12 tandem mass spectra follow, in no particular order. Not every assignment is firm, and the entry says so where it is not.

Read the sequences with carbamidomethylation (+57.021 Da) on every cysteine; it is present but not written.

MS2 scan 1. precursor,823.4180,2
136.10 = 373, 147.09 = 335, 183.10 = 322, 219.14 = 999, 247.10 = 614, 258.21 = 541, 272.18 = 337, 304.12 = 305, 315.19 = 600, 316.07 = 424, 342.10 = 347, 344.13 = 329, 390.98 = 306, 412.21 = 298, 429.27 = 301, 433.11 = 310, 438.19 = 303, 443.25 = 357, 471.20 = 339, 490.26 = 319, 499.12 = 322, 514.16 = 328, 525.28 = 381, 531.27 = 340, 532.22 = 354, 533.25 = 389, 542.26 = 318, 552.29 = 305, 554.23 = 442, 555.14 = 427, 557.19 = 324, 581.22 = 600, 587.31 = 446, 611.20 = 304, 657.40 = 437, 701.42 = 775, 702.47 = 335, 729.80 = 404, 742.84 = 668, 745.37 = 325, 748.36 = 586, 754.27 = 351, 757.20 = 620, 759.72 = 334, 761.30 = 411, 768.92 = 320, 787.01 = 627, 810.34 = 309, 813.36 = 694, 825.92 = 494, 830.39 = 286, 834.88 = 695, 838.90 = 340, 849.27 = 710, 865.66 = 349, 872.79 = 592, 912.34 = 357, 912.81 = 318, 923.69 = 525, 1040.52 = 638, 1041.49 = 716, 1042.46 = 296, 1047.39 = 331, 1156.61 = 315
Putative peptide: M(+15.99)VGADMIVGVDINPAK (0.99)
Source protein: S-(hydroxymethyl)glutathione dehydrogenase (Tery_2840, Q110R0) | Order taken from the database: M1-V2, A4-D5, M6-I7, G9-V10, P14-A15
Identified fragments:
147.09: y1
315.19: y3
429.27: y4
542.26: y5
657.40: y6
813.36: y8
912.34: y9
1156.61: y11
247.10: b2
304.12: b3
490.26: b5
412.21: y4-NH3
219.14: a2

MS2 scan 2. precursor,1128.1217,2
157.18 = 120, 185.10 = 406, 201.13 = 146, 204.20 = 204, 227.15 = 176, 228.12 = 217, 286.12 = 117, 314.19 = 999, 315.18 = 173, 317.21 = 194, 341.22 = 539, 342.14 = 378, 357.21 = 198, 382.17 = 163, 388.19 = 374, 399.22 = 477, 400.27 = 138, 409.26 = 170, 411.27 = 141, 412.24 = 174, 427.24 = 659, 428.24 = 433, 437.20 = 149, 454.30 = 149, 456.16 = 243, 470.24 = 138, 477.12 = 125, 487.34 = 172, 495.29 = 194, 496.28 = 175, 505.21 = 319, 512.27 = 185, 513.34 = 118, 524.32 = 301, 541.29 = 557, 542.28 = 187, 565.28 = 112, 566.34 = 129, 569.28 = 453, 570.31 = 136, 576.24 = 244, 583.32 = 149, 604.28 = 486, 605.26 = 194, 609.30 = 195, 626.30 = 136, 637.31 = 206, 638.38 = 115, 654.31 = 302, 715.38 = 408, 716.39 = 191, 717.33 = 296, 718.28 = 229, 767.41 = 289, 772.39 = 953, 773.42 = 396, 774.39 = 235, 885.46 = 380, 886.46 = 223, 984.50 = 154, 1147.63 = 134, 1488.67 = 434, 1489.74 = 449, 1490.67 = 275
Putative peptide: LAELINLPEDYVIGPMVAIGK (0.98)
Source protein: Nitroreductase (Tery_2657, Q111H3) | Order taken from the database: L1-A2, I5-N6, P8-D10, P15-M16, G20-K21
Identified fragments:
204.20: y2
317.21: y3
388.19: y4
487.34: y5
715.38: y7
772.39: y8
885.46: y9
984.50: y10
1147.63: y11
1488.67: y14
185.10: b2
314.19: b3
427.24: b4
654.31: b6
767.41: b7
470.24: y5-NH3
409.26: b4-H2O
637.31: b6-NH3
157.18: a2
286.12: a3
399.22: a4
512.27: a5
626.30: a6
716.39: y7 iso1
773.42: y8 iso1
886.46: y9 iso1
1489.74: y14 iso1

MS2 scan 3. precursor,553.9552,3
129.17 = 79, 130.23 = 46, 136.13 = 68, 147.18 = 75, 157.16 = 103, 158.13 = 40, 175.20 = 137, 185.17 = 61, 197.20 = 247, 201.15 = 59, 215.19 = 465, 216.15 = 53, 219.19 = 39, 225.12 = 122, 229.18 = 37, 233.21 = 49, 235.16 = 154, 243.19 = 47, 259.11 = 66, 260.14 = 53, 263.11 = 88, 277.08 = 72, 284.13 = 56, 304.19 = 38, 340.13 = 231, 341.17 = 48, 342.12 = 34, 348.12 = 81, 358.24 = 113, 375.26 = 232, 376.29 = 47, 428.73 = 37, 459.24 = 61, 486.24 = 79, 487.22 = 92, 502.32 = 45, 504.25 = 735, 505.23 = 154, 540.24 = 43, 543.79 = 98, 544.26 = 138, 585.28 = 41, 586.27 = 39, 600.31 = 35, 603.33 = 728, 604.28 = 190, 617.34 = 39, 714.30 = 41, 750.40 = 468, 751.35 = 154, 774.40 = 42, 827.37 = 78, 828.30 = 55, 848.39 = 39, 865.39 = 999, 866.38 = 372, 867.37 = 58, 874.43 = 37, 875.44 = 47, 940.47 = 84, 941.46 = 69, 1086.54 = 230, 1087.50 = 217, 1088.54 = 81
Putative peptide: LAEM(+15.99)LPDEKDELIK (0.90)
Source protein: Aldehyde decarbonylase (Tery_2280, Q112R8) | Order taken from the database: L1-A2, E3-L5, P6-D7, E8-K9, E11-I13
Identified fragments:
147.18: y1
502.32: y4
617.34: y5
874.43: y7
1086.54: y9
544.26: y9++
185.17: b2
129.17: y1-H2O
243.19: y2-NH3
157.16: a2

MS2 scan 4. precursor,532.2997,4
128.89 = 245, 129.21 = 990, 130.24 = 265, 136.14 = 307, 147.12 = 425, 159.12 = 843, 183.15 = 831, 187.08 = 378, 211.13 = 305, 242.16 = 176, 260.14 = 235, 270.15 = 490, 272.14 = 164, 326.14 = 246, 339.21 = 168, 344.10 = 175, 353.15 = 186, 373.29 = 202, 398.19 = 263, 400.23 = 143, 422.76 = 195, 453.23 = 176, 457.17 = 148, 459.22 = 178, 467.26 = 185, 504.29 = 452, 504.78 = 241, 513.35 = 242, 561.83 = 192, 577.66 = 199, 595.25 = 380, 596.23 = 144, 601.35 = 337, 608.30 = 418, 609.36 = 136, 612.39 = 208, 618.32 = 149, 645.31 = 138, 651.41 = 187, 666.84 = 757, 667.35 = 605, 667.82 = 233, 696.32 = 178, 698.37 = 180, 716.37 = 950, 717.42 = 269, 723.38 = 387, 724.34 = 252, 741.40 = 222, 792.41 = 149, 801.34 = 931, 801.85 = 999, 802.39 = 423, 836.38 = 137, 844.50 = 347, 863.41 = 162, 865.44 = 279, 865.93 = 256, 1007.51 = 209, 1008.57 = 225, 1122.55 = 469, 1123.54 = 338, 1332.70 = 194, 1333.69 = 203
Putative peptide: VSPIKPGDPIDYKDVELLK (0.99)
Source protein: Small ribosomal subunit protein bS18 (rpsR, Q10Y89) | Order taken from the database: V1-S2, P3-I4, P6-D8, V15-E16
Identified fragments:
147.12: y1
260.14: y2
373.29: y3
601.35: y5
716.37: y6
844.50: y7
422.76: y7++
1007.51: y8
504.29: y8++
1122.55: y9
561.83: y9++
618.32: y10++
1332.70: y11
666.84: y11++
801.85: y14++
865.44: y15++
577.66: y15+++
187.08: b2
398.19: b8++
242.16: y2-H2O
698.37: y6-H2O
792.41: y14-H2O++
159.12: a2
651.41: a7
136.14: immonium Y
717.42: y6 iso1
1123.54: y9 iso1
1333.69: y11 iso1

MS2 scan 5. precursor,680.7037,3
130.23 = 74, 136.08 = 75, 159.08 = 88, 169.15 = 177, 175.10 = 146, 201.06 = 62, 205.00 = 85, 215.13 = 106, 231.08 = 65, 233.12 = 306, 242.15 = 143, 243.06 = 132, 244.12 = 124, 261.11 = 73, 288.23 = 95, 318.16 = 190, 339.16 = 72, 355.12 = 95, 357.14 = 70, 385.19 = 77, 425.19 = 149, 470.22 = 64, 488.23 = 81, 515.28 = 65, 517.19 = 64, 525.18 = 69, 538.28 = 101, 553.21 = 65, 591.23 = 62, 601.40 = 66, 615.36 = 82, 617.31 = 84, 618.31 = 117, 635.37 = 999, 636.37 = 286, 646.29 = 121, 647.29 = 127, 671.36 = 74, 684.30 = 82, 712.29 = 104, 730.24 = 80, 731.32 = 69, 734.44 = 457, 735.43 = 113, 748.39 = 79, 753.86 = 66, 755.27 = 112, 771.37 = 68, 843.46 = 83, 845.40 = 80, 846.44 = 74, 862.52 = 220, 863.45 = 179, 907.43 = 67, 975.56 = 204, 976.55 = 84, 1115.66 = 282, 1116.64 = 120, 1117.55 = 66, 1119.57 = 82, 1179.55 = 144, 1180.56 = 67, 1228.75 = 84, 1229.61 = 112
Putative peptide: M(+15.99)LDGTTLLGM(+15.99)LQVPLHLR (0.99)
Source protein: Polyamine aminopropyltransferase (speE, Q117N7) | Order taken from the database: M1-L2, D3-T5, T6-L7, G9-M10
Identified fragments:
175.10: y1
288.23: y2
425.19: y3
538.28: y4
635.37: y5
734.44: y6
862.52: y7
975.56: y8
488.23: y8++
1179.55: y10
647.29: y11++
753.86: y13++
261.11: b2
748.39: b7
618.31: y5-NH3
845.40: y7-NH3
730.24: b7-H2O
843.46: b8-H2O
233.12: a2
318.16: y5++ or b6++
617.31: b6-H2O or y5-H2O
636.37: y5 iso1
735.43: y6 iso1
976.55: y8 iso1
1180.56: y10 iso1

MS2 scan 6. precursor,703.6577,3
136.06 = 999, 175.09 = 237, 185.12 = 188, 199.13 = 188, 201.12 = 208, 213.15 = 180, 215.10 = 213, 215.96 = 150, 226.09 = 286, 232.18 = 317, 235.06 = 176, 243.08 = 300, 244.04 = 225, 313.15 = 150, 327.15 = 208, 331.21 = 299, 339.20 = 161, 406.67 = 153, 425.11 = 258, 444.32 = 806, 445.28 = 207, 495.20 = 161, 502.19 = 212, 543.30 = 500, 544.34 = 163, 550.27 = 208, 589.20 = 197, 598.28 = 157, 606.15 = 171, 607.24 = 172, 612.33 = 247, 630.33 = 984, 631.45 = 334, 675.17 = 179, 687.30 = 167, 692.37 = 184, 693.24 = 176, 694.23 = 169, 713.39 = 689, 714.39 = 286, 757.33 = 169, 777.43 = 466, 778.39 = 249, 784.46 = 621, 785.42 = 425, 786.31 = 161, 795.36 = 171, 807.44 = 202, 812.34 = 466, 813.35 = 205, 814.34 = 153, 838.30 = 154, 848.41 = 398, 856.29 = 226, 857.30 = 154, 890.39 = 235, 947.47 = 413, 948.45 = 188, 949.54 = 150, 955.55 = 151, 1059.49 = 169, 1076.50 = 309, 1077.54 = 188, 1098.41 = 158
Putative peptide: NEM(+15.99)SQSYLEYAM(+15.99)SVIVGR (0.99)
Source protein: DNA gyrase subunit A (gyrA, Q10X34) | Order taken from the database: N1-Q5, S6-Y7, L8-E9
Identified fragments:
175.09: y1
232.18: y2
331.21: y3
444.32: y4
543.30: y5
630.33: y6
777.43: y7
848.41: y8
606.15: b5
856.29: b7
1098.41: b9
215.10: y2-NH3
313.15: y3-H2O
612.33: y6-H2O
226.09: b2-H2O
589.20: b5-NH3
675.17: b6-H2O
838.30: b7-H2O
136.06: immonium Y
445.28: y4 iso1
544.34: y5 iso1
778.39: y7 iso1
857.30: b7 iso1

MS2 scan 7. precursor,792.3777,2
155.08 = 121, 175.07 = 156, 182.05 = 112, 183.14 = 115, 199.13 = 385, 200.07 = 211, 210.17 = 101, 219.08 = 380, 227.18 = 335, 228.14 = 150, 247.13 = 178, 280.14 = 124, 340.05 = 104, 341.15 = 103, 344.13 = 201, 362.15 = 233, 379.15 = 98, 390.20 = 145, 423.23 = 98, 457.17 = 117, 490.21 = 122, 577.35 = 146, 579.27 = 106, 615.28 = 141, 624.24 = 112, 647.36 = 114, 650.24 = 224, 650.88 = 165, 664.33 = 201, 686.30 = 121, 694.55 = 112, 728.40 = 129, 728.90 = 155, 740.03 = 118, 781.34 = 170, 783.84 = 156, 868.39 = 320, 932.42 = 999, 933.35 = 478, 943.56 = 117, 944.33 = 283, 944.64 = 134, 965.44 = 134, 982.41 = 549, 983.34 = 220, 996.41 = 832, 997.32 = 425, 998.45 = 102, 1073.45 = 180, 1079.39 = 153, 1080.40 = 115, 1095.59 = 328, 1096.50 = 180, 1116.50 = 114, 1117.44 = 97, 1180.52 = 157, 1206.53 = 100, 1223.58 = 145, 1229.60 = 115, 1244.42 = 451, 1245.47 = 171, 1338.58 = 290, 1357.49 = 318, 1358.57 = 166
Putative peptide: LILTM(+15.99)PETM(+15.99)SMER (0.55) / LILTM(+15.99)PETMSM(+15.99)ER (0.35)
Source protein: Cysteine synthase (Tery_1235, Q116I9)
Identified fragments, taking the likeliest candidate:
175.07: y1
996.41: y8
1244.42: y10
1357.49: y11
227.18: b2
340.05: b3
423.23: b4-H2O
199.13: a2
997.32: y8 iso1
1245.47: y10 iso1
1358.57: y11 iso1

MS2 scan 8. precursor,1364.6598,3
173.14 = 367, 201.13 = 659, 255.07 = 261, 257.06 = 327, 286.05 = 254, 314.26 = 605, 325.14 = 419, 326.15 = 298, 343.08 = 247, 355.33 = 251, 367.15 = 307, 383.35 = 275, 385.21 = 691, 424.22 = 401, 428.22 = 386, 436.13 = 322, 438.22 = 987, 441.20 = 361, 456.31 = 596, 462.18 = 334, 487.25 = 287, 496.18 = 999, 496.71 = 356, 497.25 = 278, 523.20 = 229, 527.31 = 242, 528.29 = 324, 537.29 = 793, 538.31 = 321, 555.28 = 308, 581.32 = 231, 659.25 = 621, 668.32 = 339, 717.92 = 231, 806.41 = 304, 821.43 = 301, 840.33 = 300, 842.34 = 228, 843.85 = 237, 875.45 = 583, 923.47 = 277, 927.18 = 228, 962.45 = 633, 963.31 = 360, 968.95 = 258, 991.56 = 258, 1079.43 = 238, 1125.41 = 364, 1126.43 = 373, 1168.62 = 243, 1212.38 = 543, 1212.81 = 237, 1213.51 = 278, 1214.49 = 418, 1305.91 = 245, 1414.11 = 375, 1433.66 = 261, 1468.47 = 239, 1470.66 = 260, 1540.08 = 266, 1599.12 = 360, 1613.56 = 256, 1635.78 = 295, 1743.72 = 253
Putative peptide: TVLAAVAQAAGQSVHLEIYEDQSEIQQSYSSEYPSHR (0.90)
Source protein: RNA-binding protein (Contains KH domain)-like (Tery_2537, Q111T5) | Order taken from the database: T1-V2, A7-A10, G11-S13, V14-Q27, S31-E32, P34-R37
Identified fragments:
496.18: y4
659.25: y5
875.45: y7
962.45: y8
1125.41: y9
1212.38: y10
1599.12: y27++
201.13: b2
314.26: b3
385.21: b4
456.31: b5
555.28: b6
1168.62: b13
173.14: a2
527.31: a6
438.22: y7++ or b5-H2O
963.31: y8 iso1

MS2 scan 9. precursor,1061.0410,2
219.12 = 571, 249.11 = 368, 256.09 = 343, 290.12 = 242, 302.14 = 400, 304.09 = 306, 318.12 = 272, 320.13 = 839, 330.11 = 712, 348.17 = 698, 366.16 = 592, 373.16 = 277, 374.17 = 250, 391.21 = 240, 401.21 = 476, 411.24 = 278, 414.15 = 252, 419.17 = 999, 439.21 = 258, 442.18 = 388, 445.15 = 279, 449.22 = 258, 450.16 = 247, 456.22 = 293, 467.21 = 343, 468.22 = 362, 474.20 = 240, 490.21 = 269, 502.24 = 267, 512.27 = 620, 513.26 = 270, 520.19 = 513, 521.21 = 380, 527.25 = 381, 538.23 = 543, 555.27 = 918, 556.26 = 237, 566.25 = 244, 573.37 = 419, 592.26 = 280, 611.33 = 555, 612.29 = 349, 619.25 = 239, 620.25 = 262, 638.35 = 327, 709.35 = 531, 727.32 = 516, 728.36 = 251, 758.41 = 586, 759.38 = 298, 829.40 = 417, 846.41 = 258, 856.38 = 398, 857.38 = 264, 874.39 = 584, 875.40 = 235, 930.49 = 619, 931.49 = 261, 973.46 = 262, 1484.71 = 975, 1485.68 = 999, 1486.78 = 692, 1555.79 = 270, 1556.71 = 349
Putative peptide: VTM(+15.99)AFAPGTWLTAFVTTYK (0.99)
Source protein: Uncharacterized protein (Tery_3572, Q10YL8) | Order taken from the database: V1-M3, P7-L11, T17-K19
Identified fragments:
411.24: y3
512.27: y4
611.33: y5
758.41: y6
829.40: y7
930.49: y8
1484.71: y13
1555.79: y14
348.17: b3
419.17: b4
566.25: b5
330.11: b3-H2O
401.21: b4-H2O
619.25: b6-H2O
620.25: b6-NH3
874.39: b9-H2O
320.13: a3
391.21: a4
538.23: a5
513.26: y4 iso1
759.38: y6 iso1
875.40: b9-H2O iso1
931.49: y8 iso1
1485.68: y13 iso1

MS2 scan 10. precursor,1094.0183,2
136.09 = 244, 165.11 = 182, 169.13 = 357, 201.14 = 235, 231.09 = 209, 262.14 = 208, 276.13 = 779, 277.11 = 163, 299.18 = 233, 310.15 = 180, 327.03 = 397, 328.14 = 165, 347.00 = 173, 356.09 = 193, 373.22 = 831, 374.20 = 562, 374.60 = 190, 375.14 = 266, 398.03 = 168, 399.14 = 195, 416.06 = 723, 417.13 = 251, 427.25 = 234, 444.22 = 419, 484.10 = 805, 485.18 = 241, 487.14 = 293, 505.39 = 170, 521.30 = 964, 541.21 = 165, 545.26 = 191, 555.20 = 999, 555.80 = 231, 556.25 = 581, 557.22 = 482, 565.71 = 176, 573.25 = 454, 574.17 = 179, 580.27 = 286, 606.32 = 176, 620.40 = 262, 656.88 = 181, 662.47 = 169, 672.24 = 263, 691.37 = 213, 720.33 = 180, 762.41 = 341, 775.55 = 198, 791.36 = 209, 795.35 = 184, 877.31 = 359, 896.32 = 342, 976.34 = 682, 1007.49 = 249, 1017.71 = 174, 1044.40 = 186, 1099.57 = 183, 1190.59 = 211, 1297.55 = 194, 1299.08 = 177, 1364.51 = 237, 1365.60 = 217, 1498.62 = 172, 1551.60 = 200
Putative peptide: EPFQAVSSSM(+15.99)TEDAAVFGGLK (0.90)
Source protein: Nitrogenase molybdenum-iron protein beta chain (nifK, O84930) | Order taken from the database: E1-A5, S7-E12, F17-K21
Identified fragments:
521.30: y5
620.40: y6
691.37: y7
762.41: y8
877.31: y9
573.25: b5
672.24: b6
299.18: y3-H2O
662.47: y13-H2O++
1498.62: y15-NH3
356.09: b3-H2O
484.10: b4-H2O
555.20: b5-H2O
545.26: a5
574.17: b5 iso1

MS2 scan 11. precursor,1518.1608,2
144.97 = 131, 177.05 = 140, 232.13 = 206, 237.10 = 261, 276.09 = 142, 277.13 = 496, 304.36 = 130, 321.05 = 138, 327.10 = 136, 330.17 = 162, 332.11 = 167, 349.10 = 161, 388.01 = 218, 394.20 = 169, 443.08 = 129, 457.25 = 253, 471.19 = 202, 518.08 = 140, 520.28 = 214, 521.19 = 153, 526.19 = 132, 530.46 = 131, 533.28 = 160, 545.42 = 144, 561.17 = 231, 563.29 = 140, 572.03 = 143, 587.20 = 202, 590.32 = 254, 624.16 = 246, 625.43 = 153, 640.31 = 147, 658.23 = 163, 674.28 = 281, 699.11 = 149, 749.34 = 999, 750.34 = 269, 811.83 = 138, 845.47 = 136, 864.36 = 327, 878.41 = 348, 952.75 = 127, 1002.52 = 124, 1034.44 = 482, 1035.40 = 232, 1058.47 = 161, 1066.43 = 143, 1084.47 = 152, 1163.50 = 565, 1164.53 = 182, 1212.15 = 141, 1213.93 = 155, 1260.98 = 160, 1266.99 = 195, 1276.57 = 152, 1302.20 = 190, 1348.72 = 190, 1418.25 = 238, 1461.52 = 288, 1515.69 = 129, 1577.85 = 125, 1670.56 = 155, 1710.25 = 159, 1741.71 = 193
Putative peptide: GFAFVEM(+15.99)ESEDEETAAIEGLDGSELMGR (0.90)
Source protein: RNA-binding region RNP-1 (Tery_1863, Q114F5) | Order taken from the database: G1-A3, F4-A16, G19-L20, G22-M26, G27-R28
Identified fragments:
232.13: y2
749.34: y7
864.36: y8
1034.44: y10
1163.50: y11
1276.57: y12
276.09: b3
587.20: y5-H2O
674.28: y6-H2O
1670.56: b15-H2O
1741.71: b16-H2O
177.05: a2
750.34: y7 iso1
1035.40: y10 iso1
1164.53: y11 iso1

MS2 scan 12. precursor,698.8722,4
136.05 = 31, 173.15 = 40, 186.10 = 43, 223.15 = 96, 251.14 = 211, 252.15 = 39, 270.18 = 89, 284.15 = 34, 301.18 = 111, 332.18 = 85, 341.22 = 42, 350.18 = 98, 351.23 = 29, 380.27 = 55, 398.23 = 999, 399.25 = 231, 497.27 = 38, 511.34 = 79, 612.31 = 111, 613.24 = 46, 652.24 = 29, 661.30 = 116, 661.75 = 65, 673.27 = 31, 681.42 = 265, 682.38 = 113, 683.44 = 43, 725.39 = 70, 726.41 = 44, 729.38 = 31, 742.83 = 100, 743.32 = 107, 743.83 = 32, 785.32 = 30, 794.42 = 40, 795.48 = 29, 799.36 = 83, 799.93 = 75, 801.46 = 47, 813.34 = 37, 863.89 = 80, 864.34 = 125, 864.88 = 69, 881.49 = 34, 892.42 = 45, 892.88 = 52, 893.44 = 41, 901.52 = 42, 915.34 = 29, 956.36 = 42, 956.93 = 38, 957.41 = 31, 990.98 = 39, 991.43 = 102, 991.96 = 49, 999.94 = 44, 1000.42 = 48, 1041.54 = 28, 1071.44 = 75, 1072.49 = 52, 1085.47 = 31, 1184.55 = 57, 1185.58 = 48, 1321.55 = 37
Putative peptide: HLVFDLSGSDLHYLEGQSIGIIPPGK (0.99)
Source protein: Ferredoxin--NADP reductase (Tery_3658, Q10YF4) | Order taken from the database: H1-L2, S7-D10, L14-E15, G20-I21, P24-K26
Identified fragments:
301.18: y3
398.23: y4
511.34: y5
681.42: y7
341.22: y7++
881.49: y9
251.14: b2
350.18: b3
497.27: b4
612.31: b5
725.39: b6
1071.44: b10
1184.55: b11
1321.55: b12
743.32: b13++
863.89: b15++
892.42: b16++
999.94: b18++
186.10: y2-H2O
284.15: y3-NH3
380.27: y4-H2O
332.18: b3-H2O
223.15: a2
661.30: b12++ or y19+++
799.36: b14++ or b22+++
136.05: immonium Y
351.23: b3 iso1
399.25: y4 iso1
613.24: b5 iso1
682.38: y7 iso1
1072.49: b10 iso1
1185.58: b11 iso1

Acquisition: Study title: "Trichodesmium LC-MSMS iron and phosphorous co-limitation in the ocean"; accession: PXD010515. Taxon: Trichodesmium erythraeum IMS101. Conditions of this sample: strain: IMS101. Protein digestion was performed with trypsin. MS/MS acquired on Orbitrap Fusion. MS2 resolution: low (0.5 m/z tolerance).